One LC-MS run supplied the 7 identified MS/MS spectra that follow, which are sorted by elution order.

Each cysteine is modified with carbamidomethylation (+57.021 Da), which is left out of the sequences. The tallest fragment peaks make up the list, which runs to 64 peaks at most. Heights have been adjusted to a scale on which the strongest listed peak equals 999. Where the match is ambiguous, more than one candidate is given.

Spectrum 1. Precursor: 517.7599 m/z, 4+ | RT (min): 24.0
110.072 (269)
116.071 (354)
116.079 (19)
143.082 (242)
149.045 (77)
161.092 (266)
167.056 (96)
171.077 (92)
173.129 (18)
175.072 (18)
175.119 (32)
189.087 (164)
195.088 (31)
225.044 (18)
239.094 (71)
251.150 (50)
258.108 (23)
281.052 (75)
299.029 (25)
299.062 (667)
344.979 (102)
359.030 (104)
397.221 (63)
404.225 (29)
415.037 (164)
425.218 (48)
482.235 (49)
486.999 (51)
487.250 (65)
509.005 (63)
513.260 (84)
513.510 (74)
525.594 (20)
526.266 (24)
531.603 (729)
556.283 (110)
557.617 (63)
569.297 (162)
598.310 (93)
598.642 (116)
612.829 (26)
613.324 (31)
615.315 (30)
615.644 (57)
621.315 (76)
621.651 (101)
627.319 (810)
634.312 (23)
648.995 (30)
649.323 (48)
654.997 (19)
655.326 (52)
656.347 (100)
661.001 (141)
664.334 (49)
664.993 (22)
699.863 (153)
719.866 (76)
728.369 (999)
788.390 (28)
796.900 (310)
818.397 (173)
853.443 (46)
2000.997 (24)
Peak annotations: 728.369 y13²⁺ | 627.319 y17³⁺ | 531.603 y14³⁺ | 796.900 y14²⁺ | 110.072 Imm-H | 161.092 a2 | 818.397 y7 | 189.087 b2 | 569.297 y15³⁺ | 699.863 y12²⁺ | 661.001 y18³⁺ | 598.642 y16³⁺ isotope | 556.283 y9²⁺ | 656.347 y11²⁺ | 598.310 y16³⁺ | 171.077 b2-H2O | 513.260 precursor-H2O⁴⁺ | 513.510 precursor-NH3⁴⁺ | 251.150 int(LH) | 425.218 int(SSLH) | 853.443 y15²⁺ | 175.119 y1 | 195.088 int(HG) | 404.225 y3 | 788.390 y14-NH3²⁺ | 612.829 y10²⁺ | 258.108 b3-H2O | 634.312 y5 | 175.072 int(SS)
Peptide call: STSSLHGSSLHRPSTEQTR
Match confidence: confident, 99%

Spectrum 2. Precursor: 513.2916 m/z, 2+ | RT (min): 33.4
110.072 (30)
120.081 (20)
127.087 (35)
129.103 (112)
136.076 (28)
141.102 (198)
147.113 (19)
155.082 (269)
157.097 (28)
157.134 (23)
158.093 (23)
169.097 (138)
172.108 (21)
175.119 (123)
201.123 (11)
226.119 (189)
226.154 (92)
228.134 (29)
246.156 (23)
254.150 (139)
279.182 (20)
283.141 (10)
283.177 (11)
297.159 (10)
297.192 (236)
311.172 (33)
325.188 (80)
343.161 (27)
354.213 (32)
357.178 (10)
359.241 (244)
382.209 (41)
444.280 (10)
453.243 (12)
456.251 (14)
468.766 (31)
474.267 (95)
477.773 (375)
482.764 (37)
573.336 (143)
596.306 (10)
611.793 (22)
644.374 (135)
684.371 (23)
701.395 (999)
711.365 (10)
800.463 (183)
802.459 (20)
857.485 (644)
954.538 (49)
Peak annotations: 701.395 y7 | 857.485 y9 | 477.773 y10²⁺ | 155.082 int(PG) | 359.241 y3 | 297.192 a4 | 141.102 a2 | 226.119 b3 | 800.463 y8 | 573.336 y5 | 254.150 int(PGV) | 169.097 b2 | 644.374 y6 | 175.119 y1 | 129.103 int(GV-CO) | 474.267 y4 | 325.188 b4 | 954.538 y10 | 382.209 b5 | 127.087 int(PG-CO) | 311.172 int(PGVG) | 354.213 a5 | 468.766 y10-H2O²⁺ | 228.134 int(VGA) | 157.097 int(GV) | 343.161 int(GAVD) | 246.156 y2 | 158.093 y1-NH3 | 684.371 y7-NH3 | 453.243 b6
Peptide call: APGVGAVDLAR
Match confidence: confident, 99%

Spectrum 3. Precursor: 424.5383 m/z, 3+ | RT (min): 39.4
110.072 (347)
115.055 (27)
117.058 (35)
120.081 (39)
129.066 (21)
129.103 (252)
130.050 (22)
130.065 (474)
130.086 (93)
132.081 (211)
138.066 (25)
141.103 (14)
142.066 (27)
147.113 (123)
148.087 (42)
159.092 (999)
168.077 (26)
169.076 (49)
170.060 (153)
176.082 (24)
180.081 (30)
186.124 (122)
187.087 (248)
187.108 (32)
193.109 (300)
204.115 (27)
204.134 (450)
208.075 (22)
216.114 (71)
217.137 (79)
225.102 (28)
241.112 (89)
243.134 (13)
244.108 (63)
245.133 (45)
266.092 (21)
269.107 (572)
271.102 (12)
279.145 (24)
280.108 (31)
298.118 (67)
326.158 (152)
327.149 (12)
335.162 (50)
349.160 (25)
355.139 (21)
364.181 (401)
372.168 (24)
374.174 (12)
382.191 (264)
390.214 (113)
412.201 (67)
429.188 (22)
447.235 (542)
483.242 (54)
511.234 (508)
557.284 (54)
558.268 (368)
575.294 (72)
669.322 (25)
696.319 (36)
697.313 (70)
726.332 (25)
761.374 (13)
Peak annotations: 159.092 Imm-W | 269.107 b2 | 447.235 y4 | 511.234 b4 | 204.134 y2 | 364.181 b3-H2O | 558.268 y5-NH3 | 110.072 Imm-H | 382.191 b3 | 129.103 y1-H2O | 147.113 y1 | 186.124 y2-H2O | 390.214 y3 | 130.086 y1-NH3 | 241.112 a2 | 217.137 int(MI-CO) | 575.294 y5 | 216.114 int(GW-CO) | 697.313 b5 | 244.108 int(GW) | 483.242 a4 | 245.133 int(MI) | 187.108 y2-NH3 | 349.160 b5²⁺ | 669.322 a5 | 372.168 int(WQG) | 429.188 int(QGWG) | 243.134 int(IE) | 761.374 y6 | 374.174 int(MIE)
Peptide call: HMIEWQGWGK
Match confidence: confident, 99%

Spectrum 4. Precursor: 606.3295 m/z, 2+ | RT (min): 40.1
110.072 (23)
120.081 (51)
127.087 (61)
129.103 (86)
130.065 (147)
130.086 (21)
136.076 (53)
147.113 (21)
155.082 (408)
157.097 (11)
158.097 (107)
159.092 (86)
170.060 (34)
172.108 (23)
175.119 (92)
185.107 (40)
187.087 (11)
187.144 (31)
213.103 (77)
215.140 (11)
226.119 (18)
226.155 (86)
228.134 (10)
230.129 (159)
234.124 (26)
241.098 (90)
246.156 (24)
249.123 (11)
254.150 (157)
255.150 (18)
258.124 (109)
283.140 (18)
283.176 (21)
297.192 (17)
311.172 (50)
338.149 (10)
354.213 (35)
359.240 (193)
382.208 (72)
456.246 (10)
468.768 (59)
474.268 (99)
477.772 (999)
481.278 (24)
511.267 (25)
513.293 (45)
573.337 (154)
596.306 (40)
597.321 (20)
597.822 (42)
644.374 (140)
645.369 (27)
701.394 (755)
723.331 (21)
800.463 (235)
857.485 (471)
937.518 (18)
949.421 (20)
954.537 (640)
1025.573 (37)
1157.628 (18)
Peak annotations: 477.772 y10²⁺ | 701.394 y7 | 954.537 y10 | 857.485 y9 | 155.082 int(PG) | 800.463 y8 | 359.240 y3 | 230.129 a2 | 254.150 int(PGV) | 573.337 y5 | 644.374 y6 | 258.124 b2 | 474.268 y4 | 175.119 y1 | 129.103 int(GV-CO) | 159.092 Imm-W | 382.208 int(PGVGA) | 127.087 int(PG-CO) | 468.768 y10-H2O²⁺ | 311.172 int(PGVG) | 513.293 y11²⁺ | 597.822 precursor-NH3²⁺ | 1025.573 y11 | 511.267 b5 | 246.156 y2 | 481.278 int(PGVGAV) | 597.321 precursor-H2O²⁺ | 937.518 y10-NH3 | 226.119 int(APG) | 157.097 int(GV) | 228.134 int(VGA)
Peptide call: WAPGVGAVDLAR
Match confidence: confident, 99%

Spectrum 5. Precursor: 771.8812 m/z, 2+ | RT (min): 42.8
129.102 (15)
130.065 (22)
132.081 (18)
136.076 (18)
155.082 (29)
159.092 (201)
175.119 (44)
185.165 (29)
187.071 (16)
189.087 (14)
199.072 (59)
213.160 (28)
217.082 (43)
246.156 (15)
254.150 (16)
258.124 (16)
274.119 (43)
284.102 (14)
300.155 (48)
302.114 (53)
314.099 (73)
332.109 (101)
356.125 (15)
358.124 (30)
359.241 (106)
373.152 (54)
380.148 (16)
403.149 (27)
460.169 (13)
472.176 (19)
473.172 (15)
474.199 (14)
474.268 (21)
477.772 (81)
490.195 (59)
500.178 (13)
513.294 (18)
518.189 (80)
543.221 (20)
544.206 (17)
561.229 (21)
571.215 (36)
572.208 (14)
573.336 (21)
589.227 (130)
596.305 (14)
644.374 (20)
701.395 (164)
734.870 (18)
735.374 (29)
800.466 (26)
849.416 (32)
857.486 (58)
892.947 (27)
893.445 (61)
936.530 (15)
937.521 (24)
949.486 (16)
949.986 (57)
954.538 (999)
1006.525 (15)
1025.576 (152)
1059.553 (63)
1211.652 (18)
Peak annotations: 954.538 y10 | 159.092 Imm-W | 701.395 y7 | 1025.576 y11 | 589.227 b5 | 359.241 y3 | 332.109 b3 | 477.772 y10²⁺ | 518.189 b4 | 314.099 b3-H2O | 199.072 b2-H2O | 490.195 a4 | 857.486 y9 | 373.152 int(DWA) | 302.114 int(DW) | 300.155 int(DLA) | 175.119 y1 | 217.082 b2 | 274.119 int(DW-CO) | 571.215 b5-H2O | 155.082 int(PG) | 800.466 y8 | 937.521 y10-NH3 | 573.336 y5 | 474.268 y4 | 561.229 a5 | 644.374 y6 | 1211.652 y12 | 513.294 y11²⁺ | 258.124 int(WA) | 254.150 int(PGV) | 246.156 y2 | 936.530 y10-H2O | 474.199 int(TDWA) | 189.087 a2 | 500.178 b4-H2O
Peptide call: DTDWAPGVGAVDLAR
Match confidence: confident, 99%

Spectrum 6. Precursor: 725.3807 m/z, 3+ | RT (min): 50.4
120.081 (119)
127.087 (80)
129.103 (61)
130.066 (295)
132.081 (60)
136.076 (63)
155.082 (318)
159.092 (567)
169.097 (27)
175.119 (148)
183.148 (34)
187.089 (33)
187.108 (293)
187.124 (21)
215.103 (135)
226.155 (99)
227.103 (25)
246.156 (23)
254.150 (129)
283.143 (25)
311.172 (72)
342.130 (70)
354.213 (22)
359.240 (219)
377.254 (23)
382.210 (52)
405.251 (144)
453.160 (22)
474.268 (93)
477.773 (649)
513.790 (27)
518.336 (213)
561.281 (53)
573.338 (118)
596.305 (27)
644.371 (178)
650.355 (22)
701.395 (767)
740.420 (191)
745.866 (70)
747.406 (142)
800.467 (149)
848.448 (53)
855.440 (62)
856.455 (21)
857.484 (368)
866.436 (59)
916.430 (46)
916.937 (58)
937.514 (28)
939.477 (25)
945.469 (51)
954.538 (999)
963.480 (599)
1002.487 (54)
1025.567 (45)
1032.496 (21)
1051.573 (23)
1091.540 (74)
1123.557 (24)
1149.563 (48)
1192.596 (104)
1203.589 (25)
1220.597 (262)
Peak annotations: 954.538 y10 | 701.395 y7 | 477.773 y10²⁺ | 963.480 b10 | 159.092 Imm-W | 857.484 y9 | 155.082 int(PG) | 187.108 int(VD-CO) | 1220.597 b12 | 359.240 y3 | 518.336 b5 | 644.371 y6 | 800.467 y8 | 175.119 y1 | 405.251 b4 | 747.406 b8 | 215.103 int(VD) | 254.150 int(PGV) | 573.338 y5 | 1192.596 a12 | 474.268 y4 | 127.087 int(PG-CO) | 311.172 int(PGVG) | 848.448 b9 | 382.210 int(PGVGA) | 945.469 b10-H2O | 1149.563 b11 | 1025.567 y11 | 937.514 y10-NH3 | 169.097 int(AP) | 246.156 y2 | 377.254 a4
Peptide call: PPPLLGGDTDWAPGVGAVDLAR
Match confidence: confident, 99%

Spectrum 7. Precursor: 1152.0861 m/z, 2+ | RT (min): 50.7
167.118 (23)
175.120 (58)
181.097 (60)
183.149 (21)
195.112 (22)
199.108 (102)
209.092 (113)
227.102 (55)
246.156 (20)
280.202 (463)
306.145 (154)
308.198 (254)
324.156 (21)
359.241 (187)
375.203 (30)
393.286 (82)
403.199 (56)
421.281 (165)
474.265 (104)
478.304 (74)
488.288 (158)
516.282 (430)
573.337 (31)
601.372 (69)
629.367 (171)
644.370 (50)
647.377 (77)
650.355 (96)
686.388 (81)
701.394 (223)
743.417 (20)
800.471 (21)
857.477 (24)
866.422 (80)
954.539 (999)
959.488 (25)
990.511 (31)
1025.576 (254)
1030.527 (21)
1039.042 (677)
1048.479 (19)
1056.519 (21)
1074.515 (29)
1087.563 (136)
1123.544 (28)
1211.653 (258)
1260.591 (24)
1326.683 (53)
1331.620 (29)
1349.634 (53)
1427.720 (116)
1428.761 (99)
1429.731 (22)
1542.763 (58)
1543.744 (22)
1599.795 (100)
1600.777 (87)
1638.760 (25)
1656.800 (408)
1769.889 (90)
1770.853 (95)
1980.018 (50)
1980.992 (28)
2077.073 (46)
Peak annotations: 954.539 y10 | 1039.042 y21²⁺ | 516.282 b5-H2O | 1656.800 y17 | 1211.653 y12 | 1025.576 y11 | 308.198 int(PPL) | 701.394 y7 | 359.241 y3 | 629.367 b6-H2O | 421.281 int(PPLL) | 306.145 b3-H2O | 1087.563 y22²⁺ | 1427.720 y14 | 209.092 b2-H2O | 474.265 y4 | 199.108 a2 | 1599.795 y16 | 1769.889 y18 | 686.388 b7-H2O | 647.377 b6 | 478.304 int(PPLLG) | 175.120 y1 | 1542.763 y15 | 403.199 b4-H2O | 227.102 b2 | 1326.683 y13 | 1349.634 b13 | 644.370 y6 | 1980.018 y20 | 2077.073 y21 | 573.337 y5 | 990.511 y20²⁺ | 1331.620 b13-H2O | 1074.515 b11-H2O | 959.488 b10-H2O | 1260.591 b12-H2O | 857.477 y9 | 167.118 int(PP-CO) | 195.112 int(PP) | 800.471 y8 | 324.156 b3 | 1030.527 y21-NH3²⁺ | 246.156 y2 | 743.417 b8-H2O
Peptide call: EPPPLLGGDTDWAPGVGAVDLAR
Match confidence: confident, 99%

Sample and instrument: Sample origin: Homo sapiens. Fragmented by HCD.